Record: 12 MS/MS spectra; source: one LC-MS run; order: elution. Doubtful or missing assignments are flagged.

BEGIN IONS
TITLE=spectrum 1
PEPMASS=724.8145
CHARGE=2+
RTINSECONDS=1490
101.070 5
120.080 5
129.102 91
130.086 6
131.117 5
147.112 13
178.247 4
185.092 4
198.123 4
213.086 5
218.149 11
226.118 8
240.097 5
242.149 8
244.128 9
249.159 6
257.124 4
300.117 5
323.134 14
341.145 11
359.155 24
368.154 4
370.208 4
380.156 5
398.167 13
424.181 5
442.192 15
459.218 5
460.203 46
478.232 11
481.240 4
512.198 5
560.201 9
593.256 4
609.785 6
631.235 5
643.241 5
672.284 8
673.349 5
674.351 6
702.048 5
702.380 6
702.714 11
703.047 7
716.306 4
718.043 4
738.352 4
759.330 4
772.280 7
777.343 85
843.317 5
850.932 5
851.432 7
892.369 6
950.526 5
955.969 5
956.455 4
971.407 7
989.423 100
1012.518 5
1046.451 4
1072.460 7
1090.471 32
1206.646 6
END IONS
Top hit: DN[+0.9840]KTPDPSDMEAK - 98%
Fragment annotation: {"147.112": "y1", "218.149": "y2", "478.232": "y4", "593.256": "y5", "777.343": "y7", "892.369": "y8", "989.423": "y9", "1090.471": "y10", "609.785": "y11(2+)", "359.155": "b3", "460.203": "b4", "672.284": "b6", "129.102": "y1-H2O", "130.086": "y1-NH3", "759.330": "y7-H2O", "1072.460": "y10-H2O", "341.145": "b3-H2O", "442.192": "b4-H2O", "643.241": "b12-NH3(2+)", "716.306": "prec-NH3(2+)", "185.092": "int. PS", "213.086": "int. PD", "244.128": "int. N[+0.9840]K", "300.117": "int. DPS", "512.198": "int. PDPSD", "560.201": "int. PSDME", "631.235": "int. PSDMEA"}

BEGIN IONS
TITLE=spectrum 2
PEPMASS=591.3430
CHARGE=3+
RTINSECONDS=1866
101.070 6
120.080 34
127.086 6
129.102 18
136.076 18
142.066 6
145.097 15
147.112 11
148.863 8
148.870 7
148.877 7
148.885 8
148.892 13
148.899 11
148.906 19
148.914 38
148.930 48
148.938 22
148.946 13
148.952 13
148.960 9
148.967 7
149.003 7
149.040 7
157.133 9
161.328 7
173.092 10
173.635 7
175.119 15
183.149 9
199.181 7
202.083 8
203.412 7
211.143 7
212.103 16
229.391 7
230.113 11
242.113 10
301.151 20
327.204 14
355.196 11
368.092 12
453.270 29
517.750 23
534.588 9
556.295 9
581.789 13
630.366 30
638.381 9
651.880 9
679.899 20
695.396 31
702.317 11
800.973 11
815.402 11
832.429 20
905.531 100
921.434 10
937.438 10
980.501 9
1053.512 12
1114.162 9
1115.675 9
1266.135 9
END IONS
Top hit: ATGAIVSGPIPLPTH[+57.0215]KR - 40%; or ATGAIVSGPIPLPTHK[+57.0215]R - 35%
These differ only in where the modification sits.
Fragment annotation, assuming the first: {"175.119": "y1", "695.396": "y5", "905.531": "y7", "453.270": "y7(2+)", "1115.675": "y9", "630.366": "y11(2+)", "679.899": "y12(2+)", "173.092": "b2", "230.113": "b3", "301.151": "b4", "212.103": "b3-H2O", "145.097": "a2", "242.113": "int. SGP", "355.196": "int. SGPI"}

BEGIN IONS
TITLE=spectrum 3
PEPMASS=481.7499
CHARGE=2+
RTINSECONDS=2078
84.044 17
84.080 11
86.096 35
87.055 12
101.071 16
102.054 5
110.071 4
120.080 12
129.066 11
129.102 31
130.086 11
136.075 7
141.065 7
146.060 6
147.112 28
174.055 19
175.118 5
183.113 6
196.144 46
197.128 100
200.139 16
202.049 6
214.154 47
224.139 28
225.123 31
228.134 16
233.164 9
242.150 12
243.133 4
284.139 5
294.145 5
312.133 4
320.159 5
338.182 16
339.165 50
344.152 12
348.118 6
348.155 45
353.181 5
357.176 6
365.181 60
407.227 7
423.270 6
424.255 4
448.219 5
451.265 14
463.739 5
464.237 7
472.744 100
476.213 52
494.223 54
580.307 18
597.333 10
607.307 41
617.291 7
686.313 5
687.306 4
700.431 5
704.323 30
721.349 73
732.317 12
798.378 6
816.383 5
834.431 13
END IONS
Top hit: QLNLEW[+31.9898]K - 90%
Fragment annotation: {"147.112": "y1", "365.181": "y2", "494.223": "y3", "607.307": "y4", "721.349": "y5", "834.431": "y6", "242.150": "b2", "816.383": "b6", "129.102": "y1-H2O", "130.086": "y1-NH3", "348.155": "y2-NH3", "476.213": "y3-H2O", "704.323": "y5-NH3", "224.139": "b2-H2O", "225.123": "b2-NH3", "338.182": "b3-H2O", "339.165": "b3-NH3", "451.265": "b4-H2O", "580.307": "b5-H2O", "798.378": "b6-H2O", "101.071": "a1", "214.154": "a2", "472.744": "prec-H2O(2+)", "200.139": "int. LN-CO", "228.134": "int. LN", "243.133": "int. LE", "348.118": "int. EW[+31.9898]", "357.176": "int. NLE", "84.044": "immonium E-H2O", "84.080": "immonium K-NH3", "86.096": "immonium L/I", "87.055": "immonium N", "102.054": "immonium E"}

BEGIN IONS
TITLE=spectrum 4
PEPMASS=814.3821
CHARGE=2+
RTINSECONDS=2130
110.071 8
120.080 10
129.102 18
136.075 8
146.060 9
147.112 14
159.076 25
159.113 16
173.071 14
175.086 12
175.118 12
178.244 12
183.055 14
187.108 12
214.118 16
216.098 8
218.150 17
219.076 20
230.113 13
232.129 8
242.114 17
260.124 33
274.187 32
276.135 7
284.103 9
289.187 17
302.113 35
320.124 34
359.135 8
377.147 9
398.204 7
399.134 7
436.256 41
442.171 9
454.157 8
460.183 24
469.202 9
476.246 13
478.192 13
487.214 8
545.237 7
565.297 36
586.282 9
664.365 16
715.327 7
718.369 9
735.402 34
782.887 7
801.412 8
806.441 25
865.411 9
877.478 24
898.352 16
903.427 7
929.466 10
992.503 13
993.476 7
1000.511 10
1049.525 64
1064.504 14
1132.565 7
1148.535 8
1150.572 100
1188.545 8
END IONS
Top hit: MGTWTGDAAAVEFAAK selected as M+2 - 90%
Fragment annotation: {"147.112": "y1", "218.150": "y2", "289.187": "y3", "436.256": "y4", "565.297": "y5", "664.365": "y6", "735.402": "y7", "806.441": "y8", "877.478": "y9", "992.503": "y10", "1049.525": "y11", "1150.572": "y12", "129.102": "y1-H2O", "1132.565": "y12-H2O", "159.076": "int. GT", "214.118": "int. AAA", "460.183": "int. WTGD", "120.080": "immonium F"}

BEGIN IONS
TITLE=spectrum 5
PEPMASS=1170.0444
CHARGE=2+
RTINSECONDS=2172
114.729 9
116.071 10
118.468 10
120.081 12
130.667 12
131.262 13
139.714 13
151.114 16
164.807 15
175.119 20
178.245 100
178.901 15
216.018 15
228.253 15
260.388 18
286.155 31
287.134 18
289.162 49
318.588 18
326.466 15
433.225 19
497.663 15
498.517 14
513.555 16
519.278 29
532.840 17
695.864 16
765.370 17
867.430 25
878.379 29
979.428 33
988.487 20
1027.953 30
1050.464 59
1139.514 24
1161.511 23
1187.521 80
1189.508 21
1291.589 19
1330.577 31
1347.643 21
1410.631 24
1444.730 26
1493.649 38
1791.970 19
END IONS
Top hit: VWFIGQQYEHATTMNQDNR selected as M+1 - 90%
Fragment annotation: {"175.119": "y1", "289.162": "y2", "878.379": "y7", "979.428": "y8", "1050.464": "y9", "1187.521": "y10", "286.155": "b2", "433.225": "b3", "120.081": "immonium F"}

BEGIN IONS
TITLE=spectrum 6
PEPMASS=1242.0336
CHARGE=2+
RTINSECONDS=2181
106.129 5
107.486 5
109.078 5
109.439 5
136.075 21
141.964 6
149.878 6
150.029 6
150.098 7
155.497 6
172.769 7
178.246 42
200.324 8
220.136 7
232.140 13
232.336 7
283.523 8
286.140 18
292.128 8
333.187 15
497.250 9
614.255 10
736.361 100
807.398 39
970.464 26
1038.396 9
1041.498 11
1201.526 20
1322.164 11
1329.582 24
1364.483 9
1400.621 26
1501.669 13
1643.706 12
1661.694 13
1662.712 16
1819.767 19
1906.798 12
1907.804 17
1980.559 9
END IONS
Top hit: EGVYQSGTC[+57.0215]TAQC[+57.0215]AYAPE[+14.0157]YTGR - 85%
Fragment annotation: {"232.140": "y2", "333.187": "y3", "736.361": "y6", "807.398": "y7", "970.464": "y8", "1041.498": "y9", "1201.526": "y10", "1329.582": "y11", "1400.621": "y12", "1501.669": "y13", "1661.694": "y14", "1819.767": "y16", "1906.798": "y17", "286.140": "b3", "292.128": "int. YQ", "136.075": "immonium Y", "1662.712": "y14 iso1", "1907.804": "y17 iso1"}

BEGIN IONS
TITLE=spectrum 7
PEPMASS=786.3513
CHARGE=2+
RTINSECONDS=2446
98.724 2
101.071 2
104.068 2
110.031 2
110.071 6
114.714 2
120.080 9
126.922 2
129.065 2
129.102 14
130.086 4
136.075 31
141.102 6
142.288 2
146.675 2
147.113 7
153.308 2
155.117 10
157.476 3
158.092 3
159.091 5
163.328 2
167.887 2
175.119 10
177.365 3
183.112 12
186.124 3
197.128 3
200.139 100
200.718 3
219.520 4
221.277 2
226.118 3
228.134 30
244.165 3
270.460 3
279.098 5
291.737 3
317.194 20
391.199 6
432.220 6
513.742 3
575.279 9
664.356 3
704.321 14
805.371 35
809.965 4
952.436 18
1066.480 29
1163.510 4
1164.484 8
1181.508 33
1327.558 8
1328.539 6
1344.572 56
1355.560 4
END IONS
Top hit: NIYDNFTEE[+14.0157]DAAR - 85%
Fragment annotation: {"175.119": "y1", "317.194": "y3", "432.220": "y4", "575.279": "y5", "704.321": "y6", "805.371": "y7", "952.436": "y8", "1066.480": "y9", "1181.508": "y10", "1344.572": "y11", "228.134": "b2", "391.199": "b3", "158.092": "y1-NH3", "1164.484": "y10-NH3", "200.139": "a2", "279.098": "int. YD", "120.080": "immonium F", "136.075": "immonium Y"}

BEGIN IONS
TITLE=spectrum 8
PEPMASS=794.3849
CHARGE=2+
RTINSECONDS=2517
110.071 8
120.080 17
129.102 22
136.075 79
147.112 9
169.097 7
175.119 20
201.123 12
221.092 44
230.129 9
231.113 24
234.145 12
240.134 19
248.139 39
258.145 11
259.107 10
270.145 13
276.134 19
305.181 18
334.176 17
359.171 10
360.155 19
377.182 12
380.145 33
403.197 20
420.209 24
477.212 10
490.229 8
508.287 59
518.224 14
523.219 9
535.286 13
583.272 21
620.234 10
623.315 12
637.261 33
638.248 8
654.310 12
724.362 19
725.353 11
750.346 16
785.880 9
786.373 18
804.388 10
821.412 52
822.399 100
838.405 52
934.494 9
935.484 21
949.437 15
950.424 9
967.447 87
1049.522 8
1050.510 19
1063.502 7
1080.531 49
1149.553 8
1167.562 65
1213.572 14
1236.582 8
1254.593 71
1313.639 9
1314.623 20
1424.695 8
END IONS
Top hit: YGLSSLENTN[+0.9840]GYIR - 99%
Fragment annotation: {"175.119": "y1", "508.287": "y4", "623.315": "y5", "724.362": "y6", "838.405": "y7", "967.447": "y8", "1080.531": "y9", "1167.562": "y10", "1254.593": "y11", "1424.695": "y13", "221.092": "b2", "334.176": "b3", "949.437": "y8-H2O", "950.424": "y8-NH3", "1063.502": "y9-NH3", "1149.553": "y10-H2O", "1236.582": "y11-H2O", "403.197": "b4-H2O", "490.229": "b5-H2O", "201.123": "int. LS", "240.134": "int. GLS-H2O", "258.145": "int. GLS", "136.075": "immonium Y"}

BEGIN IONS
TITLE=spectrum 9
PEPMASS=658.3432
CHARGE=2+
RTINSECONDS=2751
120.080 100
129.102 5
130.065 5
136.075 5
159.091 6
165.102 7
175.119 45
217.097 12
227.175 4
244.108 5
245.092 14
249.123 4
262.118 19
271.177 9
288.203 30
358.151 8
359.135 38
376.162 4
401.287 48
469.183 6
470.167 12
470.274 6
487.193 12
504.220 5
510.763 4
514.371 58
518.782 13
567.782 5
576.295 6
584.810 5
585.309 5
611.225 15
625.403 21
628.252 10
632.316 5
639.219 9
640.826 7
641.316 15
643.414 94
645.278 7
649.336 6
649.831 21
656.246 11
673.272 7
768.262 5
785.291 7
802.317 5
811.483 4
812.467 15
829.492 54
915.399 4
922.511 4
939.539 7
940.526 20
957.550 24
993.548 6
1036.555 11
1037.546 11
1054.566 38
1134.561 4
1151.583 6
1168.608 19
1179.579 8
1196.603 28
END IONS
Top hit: FNN[-17.0265]QWEIIIR - 60%; or FNNQ[-17.0265]WEIIIR - 15%
These differ only in where the modification sits.
Fragment annotation, assuming the first: {"175.119": "y1", "288.203": "y2", "401.287": "y3", "514.371": "y4", "643.414": "y5", "829.492": "y6", "957.550": "y7", "1054.566": "y8", "1168.608": "y9", "584.810": "y9(2+)", "262.118": "b2", "359.135": "b3", "487.193": "b4", "673.272": "b5", "802.317": "b6", "915.399": "b7", "271.177": "y2-NH3", "625.403": "y5-H2O", "811.483": "y6-H2O", "812.467": "y6-NH3", "939.539": "y7-H2O", "940.526": "y7-NH3", "470.274": "y7-H2O(2+)", "1036.555": "y8-H2O", "1037.546": "y8-NH3", "518.782": "y8-H2O(2+)", "1151.583": "y9-NH3", "576.295": "y9-NH3(2+)", "244.108": "b2-H2O", "245.092": "b2-NH3", "469.183": "b4-H2O", "470.167": "b4-NH3", "656.246": "b5-NH3", "785.291": "b6-NH3", "645.278": "a5", "649.336": "prec-H2O(2+)", "649.831": "prec-NH3(2+)", "227.175": "int. II", "120.080": "immonium F", "159.091": "immonium W", "585.309": "y9(2+) iso1"}

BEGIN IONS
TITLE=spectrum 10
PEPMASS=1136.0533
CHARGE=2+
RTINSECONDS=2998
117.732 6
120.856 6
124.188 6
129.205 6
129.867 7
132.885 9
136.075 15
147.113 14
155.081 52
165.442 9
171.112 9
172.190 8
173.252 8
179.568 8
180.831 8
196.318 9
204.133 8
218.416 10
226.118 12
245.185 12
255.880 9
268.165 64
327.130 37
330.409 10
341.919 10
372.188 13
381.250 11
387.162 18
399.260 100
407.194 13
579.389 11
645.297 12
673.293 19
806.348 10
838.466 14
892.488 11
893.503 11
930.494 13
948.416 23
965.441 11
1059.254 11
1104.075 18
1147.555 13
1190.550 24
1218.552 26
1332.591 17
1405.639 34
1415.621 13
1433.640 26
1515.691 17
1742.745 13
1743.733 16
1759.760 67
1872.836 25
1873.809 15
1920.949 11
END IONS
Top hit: RDDTGQFQNGVNTPNDLPGLL - 90%
Fragment annotation: {"245.185": "y2", "399.260": "y4", "838.466": "y8", "387.162": "b3", "673.293": "b6", "948.416": "b8", "1218.552": "b11", "1332.591": "b12", "1433.640": "b13", "1759.760": "b16", "1872.836": "b17", "381.250": "y4-H2O", "1415.621": "b13-H2O", "1742.745": "b16-NH3", "645.297": "a6", "1190.550": "a11", "1405.639": "a13", "268.165": "int. LPG", "327.130": "int. PND", "372.188": "int. GVNT", "1743.733": "b16-NH3 iso1"}

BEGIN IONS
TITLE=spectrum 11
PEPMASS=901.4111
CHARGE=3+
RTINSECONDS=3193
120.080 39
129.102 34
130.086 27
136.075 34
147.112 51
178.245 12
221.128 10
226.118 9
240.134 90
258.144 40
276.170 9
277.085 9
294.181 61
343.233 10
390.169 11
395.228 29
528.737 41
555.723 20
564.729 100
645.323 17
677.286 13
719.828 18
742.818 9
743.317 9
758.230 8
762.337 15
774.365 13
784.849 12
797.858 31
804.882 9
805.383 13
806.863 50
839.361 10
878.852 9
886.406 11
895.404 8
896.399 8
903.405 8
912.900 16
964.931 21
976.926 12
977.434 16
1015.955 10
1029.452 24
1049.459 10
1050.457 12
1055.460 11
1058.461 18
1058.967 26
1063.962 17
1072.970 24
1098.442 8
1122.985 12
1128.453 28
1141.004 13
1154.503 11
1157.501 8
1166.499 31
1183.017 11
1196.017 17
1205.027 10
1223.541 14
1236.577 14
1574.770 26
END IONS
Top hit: GSLLSEYGAPDPQLGLYEESYTFK and a calcium ion in place of two protons (+37.947 Da), position not fixed by the fragments - 90%
Fragment annotation: {"147.112": "y1", "294.181": "y2", "395.228": "y3", "645.323": "y5", "774.365": "y6", "903.405": "y7", "1236.577": "y10", "1574.770": "y13", "912.900": "y15(2+)", "976.926": "y17(2+)", "1058.461": "y18(2+)", "1122.985": "y19(2+)", "1166.499": "y20(2+)", "258.144": "b3", "1128.453": "b11", "129.102": "y1-H2O", "130.086": "y1-NH3", "276.170": "y2-H2O", "1157.501": "y20-H2O(2+)", "240.134": "b3-H2O", "895.404": "prec-H2O(3+)", "226.118": "int. PQ", "120.080": "immonium F", "136.075": "immonium Y", "977.434": "y17(2+) iso1", "1058.967": "y18(2+) iso1"}

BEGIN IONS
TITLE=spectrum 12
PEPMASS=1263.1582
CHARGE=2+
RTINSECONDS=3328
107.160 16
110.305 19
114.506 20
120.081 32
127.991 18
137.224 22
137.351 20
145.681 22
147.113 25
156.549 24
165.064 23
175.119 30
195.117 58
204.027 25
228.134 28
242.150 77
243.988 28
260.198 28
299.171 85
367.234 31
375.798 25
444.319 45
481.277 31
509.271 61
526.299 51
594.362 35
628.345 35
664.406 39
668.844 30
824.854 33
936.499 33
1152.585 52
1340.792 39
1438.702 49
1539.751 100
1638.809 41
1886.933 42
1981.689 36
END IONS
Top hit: IQGLNITFVTSAQTDE[+14.0157]EGYALLK - 45%; or IQGLNITFVTSAQTDEE[+14.0157]GYALLK - 45%
These differ only in where the modification sits.
Fragment annotation, assuming the first: {"147.113": "y1", "260.198": "y2", "444.319": "y4", "664.406": "y6", "936.499": "y8", "1152.585": "y10", "1438.702": "y13", "1539.751": "y14", "1638.809": "y15", "1886.933": "y17", "242.150": "b2", "299.171": "b3", "526.299": "b5", "509.271": "b5-NH3", "228.134": "int. LN", "120.081": "immonium F"}

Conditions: The material is from Prevotella intermedia ATCC 25611 = DSM 20706. Recorded for this sample: strain: ATCC 25611. Proteolytic enzyme: trypsin. Data acquired on Orbitrap Fusion Lumos.